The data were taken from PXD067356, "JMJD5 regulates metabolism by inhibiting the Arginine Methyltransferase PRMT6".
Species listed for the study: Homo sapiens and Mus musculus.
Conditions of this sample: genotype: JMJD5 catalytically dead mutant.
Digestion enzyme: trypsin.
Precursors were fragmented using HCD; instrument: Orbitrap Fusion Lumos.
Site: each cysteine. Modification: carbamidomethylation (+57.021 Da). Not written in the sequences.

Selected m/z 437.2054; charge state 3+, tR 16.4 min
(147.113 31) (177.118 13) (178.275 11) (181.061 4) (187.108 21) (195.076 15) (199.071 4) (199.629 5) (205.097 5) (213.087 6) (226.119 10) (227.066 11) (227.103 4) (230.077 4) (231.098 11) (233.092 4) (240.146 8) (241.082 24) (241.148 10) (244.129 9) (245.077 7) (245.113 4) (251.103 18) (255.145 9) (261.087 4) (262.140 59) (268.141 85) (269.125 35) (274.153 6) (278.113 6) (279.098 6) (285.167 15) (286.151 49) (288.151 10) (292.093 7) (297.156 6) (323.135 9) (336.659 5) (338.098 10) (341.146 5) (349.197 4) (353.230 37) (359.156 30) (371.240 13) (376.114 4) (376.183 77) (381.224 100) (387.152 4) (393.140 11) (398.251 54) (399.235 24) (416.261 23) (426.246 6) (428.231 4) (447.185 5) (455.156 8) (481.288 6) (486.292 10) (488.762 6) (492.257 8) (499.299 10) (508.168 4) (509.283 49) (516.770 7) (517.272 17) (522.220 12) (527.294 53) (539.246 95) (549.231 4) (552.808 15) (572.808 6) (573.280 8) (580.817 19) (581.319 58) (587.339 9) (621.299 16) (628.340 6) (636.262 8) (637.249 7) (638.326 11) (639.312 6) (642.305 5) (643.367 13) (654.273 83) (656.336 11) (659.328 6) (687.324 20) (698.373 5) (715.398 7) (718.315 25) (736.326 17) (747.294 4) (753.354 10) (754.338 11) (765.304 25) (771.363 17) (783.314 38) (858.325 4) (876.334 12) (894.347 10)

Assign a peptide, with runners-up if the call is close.
ERIQEDYNDK
Probability: 0.99

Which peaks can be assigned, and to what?
147.113 → y1
262.140 → y2
376.183 → y3
539.246 → y4
654.273 → y5
783.314 → y6
286.151 → b2
399.235 → b3
527.294 → b4
656.336 → b5
771.363 → b6
244.129 → y2-H2O
245.113 → y2-NH3
359.156 → y3-NH3
522.220 → y4-NH3
636.262 → y5-H2O
637.249 → y5-NH3
765.304 → y6-H2O
894.347 → y7-NH3
447.185 → y7-H2O²⁺
268.141 → b2-H2O
269.125 → b2-NH3
381.224 → b3-H2O
509.283 → b4-H2O
255.145 → b4-H2O²⁺
638.326 → b5-H2O
639.312 → b5-NH3
753.354 → b6-H2O
754.338 → b6-NH3
371.240 → a3
499.299 → a4
628.340 → a5
227.066 → internal ED-H2O
230.077 → internal ND
245.077 → internal ED
251.103 → internal DY-CO
278.113 → internal YN
279.098 → internal DY
393.140 → internal DYN
398.251 → internal RIQ
508.168 → internal DYND

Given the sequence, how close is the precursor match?
The error is -0.2 ppm relative to the theoretical m/z of 437.2055.

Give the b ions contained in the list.
b2, b3, b4, b5 and b6.